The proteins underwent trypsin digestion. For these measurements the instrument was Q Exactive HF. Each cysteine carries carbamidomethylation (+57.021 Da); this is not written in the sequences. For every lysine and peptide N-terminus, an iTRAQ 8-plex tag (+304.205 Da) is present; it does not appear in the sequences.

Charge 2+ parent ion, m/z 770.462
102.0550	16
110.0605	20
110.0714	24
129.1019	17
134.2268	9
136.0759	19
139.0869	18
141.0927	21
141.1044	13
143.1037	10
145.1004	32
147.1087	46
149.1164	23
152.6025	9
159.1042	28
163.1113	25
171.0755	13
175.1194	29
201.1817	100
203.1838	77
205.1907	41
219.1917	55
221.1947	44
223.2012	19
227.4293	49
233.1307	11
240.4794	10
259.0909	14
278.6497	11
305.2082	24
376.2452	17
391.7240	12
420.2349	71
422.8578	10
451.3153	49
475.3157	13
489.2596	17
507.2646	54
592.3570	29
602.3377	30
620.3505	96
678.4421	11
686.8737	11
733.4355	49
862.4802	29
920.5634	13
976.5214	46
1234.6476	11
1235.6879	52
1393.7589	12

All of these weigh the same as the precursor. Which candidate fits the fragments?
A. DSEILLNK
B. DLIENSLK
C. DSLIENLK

DSLIENLK, option C. Compare the matched b and y ions: 5 for A, 3 for B and 9 for C.

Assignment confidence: 0.99
Annotated peaks:
mz,ion
451.3153,y1+
678.4421,y3+
920.5634,y5+
420.2349,b1+
507.2646,b2+
620.3505,b3+
733.4355,b4+
862.4802,b5+
976.5214,b6+
489.2596,b2-H2O+
602.3377,b3-H2O+
592.3570,a3+
102.0550,imm. E
305.2082,intact tag